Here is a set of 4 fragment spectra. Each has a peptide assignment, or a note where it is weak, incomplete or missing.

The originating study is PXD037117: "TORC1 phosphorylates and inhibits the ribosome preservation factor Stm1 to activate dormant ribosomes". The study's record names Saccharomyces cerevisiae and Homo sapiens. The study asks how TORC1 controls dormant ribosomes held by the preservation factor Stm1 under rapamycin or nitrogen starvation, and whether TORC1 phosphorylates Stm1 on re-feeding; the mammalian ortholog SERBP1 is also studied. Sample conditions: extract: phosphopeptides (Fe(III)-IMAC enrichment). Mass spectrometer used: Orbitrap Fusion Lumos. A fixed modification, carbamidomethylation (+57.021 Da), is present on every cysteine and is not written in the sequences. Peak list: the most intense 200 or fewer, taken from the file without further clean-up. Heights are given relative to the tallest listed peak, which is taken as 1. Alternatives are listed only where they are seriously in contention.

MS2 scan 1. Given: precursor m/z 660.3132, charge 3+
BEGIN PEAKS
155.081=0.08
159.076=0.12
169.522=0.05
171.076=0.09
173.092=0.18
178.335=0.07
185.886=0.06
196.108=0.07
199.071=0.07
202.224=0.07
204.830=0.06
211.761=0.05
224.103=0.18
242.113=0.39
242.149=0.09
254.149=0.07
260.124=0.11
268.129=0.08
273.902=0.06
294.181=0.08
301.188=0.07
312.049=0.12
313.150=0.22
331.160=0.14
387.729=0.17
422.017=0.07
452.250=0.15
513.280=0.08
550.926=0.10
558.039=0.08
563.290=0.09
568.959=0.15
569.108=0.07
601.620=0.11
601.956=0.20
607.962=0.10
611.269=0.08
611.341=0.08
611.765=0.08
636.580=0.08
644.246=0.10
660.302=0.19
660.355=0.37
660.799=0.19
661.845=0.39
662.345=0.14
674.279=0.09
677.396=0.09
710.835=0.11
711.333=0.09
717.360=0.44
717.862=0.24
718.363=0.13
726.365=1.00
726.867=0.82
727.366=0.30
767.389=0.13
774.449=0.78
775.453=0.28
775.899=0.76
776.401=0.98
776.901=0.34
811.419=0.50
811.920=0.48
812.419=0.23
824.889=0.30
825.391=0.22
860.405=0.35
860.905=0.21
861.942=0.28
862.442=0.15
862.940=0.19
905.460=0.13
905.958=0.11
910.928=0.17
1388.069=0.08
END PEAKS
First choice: ASTAVES[Phospho]LDNHPPKASFK, 0.99
Formula: C83H132N23O31P
Precursor mass error: -1.0 ppm
Precursor neutral mass: 1977.918 Da
Stretches of unproven order: A1-S2, V5-E6, S7-D9, N10-H11, P13-K14, A15-S16, F17-K18
What each peak is: [(155.081, "int(TA-H2O)"), (159.076, "b(2)"), (173.092, "int(TA)"), (242.113, "b(3)-H2O"), (260.124, "b(3)"), (294.181, "y(2)"), (313.150, "b(4)-H2O"), (331.160, "b(4)"), (387.729, "y(7) 2+"), (452.250, "y(4)"), (513.280, "y(9) 2+"), (677.396, "y(6)"), (710.835, "y(12) 2+"), (711.333, "y(12) 2+ isotope"), (726.365, "y(13)-H3PO4 2+"), (726.867, "y(13)-H3PO4 2+ isotope"), (727.366, "y(13)-H3PO4 2+ 2nd isotope"), (774.449, "y(7)"), (775.453, "y(7) isotope"), (775.899, "y(14)-H3PO4 2+"), (776.401, "y(14)-H3PO4 2+ isotope"), (776.901, "y(14)-H3PO4 2+ 2nd isotope"), (811.419, "y(15)-H3PO4 2+"), (811.920, "y(15)-H3PO4 2+ isotope"), (812.419, "y(15)-H3PO4 2+ 2nd isotope"), (824.889, "y(14) 2+"), (825.391, "y(14) 2+ isotope"), (860.405, "y(15) 2+"), (860.905, "y(15) 2+ isotope"), (861.942, "y(16)-H3PO4 2+"), (862.442, "y(16)-H3PO4 2+ isotope"), (862.940, "y(16)-H3PO4 2+ 2nd isotope"), (905.460, "y(17)-H3PO4 2+"), (905.958, "y(17)-H3PO4 2+ isotope"), (910.928, "y(16) 2+")]

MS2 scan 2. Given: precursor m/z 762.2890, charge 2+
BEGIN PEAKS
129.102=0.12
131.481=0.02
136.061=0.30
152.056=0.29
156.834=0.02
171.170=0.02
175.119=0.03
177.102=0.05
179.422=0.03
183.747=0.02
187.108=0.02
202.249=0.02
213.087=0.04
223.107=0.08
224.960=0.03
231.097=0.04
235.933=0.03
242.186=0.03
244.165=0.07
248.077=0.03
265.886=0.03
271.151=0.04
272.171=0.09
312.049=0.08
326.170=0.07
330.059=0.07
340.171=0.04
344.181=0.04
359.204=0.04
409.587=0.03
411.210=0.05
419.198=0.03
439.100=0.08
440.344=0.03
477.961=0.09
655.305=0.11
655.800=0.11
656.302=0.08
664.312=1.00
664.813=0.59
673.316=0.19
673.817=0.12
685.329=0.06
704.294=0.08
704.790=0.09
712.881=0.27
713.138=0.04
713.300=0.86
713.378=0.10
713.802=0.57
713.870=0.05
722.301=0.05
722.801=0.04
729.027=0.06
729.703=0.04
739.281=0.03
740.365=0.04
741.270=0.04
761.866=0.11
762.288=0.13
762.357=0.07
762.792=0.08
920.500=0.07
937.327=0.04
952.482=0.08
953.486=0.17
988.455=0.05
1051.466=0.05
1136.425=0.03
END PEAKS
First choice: RNS[Phospho]AYS[Phospho]YYSPR, 0.95
Formula: C60H88N18O25P2
Precursor mass error: -0.6 ppm
Precursor neutral mass: 1522.563 Da
Stretches of unproven order: R1-N2, S3-S6
What each peak is: [(175.119, "y(1)"), (271.151, "b(2)"), (272.171, "y(2)"), (340.171, "b(3)-H3PO4"), (359.204, "y(3)"), (411.210, "b(4)-H3PO4"), (685.329, "y(5)"), (713.300, "precursor-H3PO4 2+"), (713.802, "precursor-H3PO4 2+ isotope"), (741.270, "b(6)-H3PO4"), (762.288, "precursor 2+"), (762.792, "precursor 2+ isotope"), (988.455, "y(8)-H3PO4")]

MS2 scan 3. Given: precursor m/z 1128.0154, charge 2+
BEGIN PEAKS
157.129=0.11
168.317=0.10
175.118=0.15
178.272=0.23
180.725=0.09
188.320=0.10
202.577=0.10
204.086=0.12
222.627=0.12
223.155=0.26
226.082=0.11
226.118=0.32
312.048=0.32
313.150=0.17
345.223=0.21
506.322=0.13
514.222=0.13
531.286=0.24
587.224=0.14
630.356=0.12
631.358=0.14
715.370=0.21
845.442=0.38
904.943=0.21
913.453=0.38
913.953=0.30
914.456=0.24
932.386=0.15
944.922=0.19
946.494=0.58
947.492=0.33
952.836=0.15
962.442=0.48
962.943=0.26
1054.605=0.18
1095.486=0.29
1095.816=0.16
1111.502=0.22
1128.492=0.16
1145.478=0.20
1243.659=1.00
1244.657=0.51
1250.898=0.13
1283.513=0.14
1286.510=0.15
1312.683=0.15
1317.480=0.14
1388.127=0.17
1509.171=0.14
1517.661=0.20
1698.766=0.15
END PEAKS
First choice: unidentified
Precursor neutral mass: 2254.016 Da

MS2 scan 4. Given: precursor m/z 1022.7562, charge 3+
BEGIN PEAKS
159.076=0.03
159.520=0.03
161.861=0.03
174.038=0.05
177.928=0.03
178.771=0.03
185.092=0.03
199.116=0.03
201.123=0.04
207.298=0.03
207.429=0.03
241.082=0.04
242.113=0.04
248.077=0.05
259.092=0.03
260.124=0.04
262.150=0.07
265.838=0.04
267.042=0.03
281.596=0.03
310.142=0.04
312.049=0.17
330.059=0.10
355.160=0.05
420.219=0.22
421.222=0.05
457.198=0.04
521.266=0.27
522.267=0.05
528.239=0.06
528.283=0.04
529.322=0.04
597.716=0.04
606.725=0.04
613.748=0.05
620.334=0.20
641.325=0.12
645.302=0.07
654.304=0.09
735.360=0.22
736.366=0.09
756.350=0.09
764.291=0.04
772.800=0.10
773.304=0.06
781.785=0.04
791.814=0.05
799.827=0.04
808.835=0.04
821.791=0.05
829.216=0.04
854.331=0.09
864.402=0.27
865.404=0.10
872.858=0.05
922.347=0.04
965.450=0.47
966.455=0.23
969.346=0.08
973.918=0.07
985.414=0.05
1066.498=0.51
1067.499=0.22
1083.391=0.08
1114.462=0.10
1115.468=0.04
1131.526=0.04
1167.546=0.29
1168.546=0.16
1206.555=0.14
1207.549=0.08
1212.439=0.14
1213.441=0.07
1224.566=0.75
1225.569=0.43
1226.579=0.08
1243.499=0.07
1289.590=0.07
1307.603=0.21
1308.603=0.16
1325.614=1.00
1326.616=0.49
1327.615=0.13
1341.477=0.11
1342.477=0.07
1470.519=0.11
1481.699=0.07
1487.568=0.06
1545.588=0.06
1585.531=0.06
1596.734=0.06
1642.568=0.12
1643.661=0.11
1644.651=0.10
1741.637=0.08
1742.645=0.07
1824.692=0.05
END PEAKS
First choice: KSNES[Phospho]LDDNEEEDGVTGTTTEDVTGTSR, 0.55; alternatively KS[Phospho]NESLDDNEEEDGVTGTTTEDVTGTSR, 0.45
Precursor neutral mass: 3065.247 Da
What each peak is, taking the likeliest candidate: [(159.076, "int(TG)"), (201.123, "int(VT)"), (241.082, "int(EE-H2O)"), (242.113, "int(TGT-H2O)"), (259.092, "int(EE)"), (260.124, "int(TGT)"), (262.150, "y(2)"), (420.219, "y(4)"), (421.222, "y(4) isotope"), (521.266, "y(5)"), (522.267, "y(5) isotope"), (528.239, "b(5)-H3PO4"), (597.716, "b(10)-H2O 2+"), (606.725, "b(10) 2+"), (620.334, "y(6)"), (641.325, "b(6)-H3PO4"), (654.304, "y(13)-H2O 2+"), (735.360, "y(7)"), (736.366, "y(7) isotope"), (756.350, "b(7)-H3PO4"), (772.800, "b(14)-H3PO4 2+"), (773.304, "b(14)-H3PO4 2+ isotope"), (821.791, "b(14) 2+"), (854.331, "b(7)"), (864.402, "y(8)"), (865.404, "y(8) isotope"), (872.858, "b(16)-H3PO4 2+"), (965.450, "y(9)"), (966.455, "y(9) isotope"), (969.346, "b(8)"), (985.414, "b(9)-H3PO4"), (1066.498, "y(10)"), (1067.499, "y(10) isotope"), (1083.391, "b(9)"), (1114.462, "b(10)-H3PO4"), (1115.468, "b(10)-H3PO4 isotope"), (1167.546, "y(11)"), (1168.546, "y(11) isotope"), (1206.555, "y(12)-H2O"), (1207.549, "y(12)-H2O isotope"), (1212.439, "b(10)"), (1213.441, "b(10) isotope"), (1224.566, "y(12)"), (1225.569, "y(12) isotope"), (1226.579, "y(12) 2nd isotope"), (1243.499, "b(11)-H3PO4"), (1307.603, "y(13)-H2O"), (1308.603, "y(13)-H2O isotope"), (1325.614, "y(13)"), (1326.616, "y(13) isotope"), (1327.615, "y(13) 2nd isotope"), (1341.477, "b(11)"), (1342.477, "b(11) isotope"), (1470.519, "b(12)"), (1481.699, "y(15)"), (1487.568, "b(13)-H3PO4"), (1596.734, "y(16)"), (1642.568, "b(14)"), (1643.661, "b(15)-H3PO4"), (1644.651, "b(15)-H3PO4 isotope"), (1741.637, "b(15)"), (1742.645, "b(15) isotope")]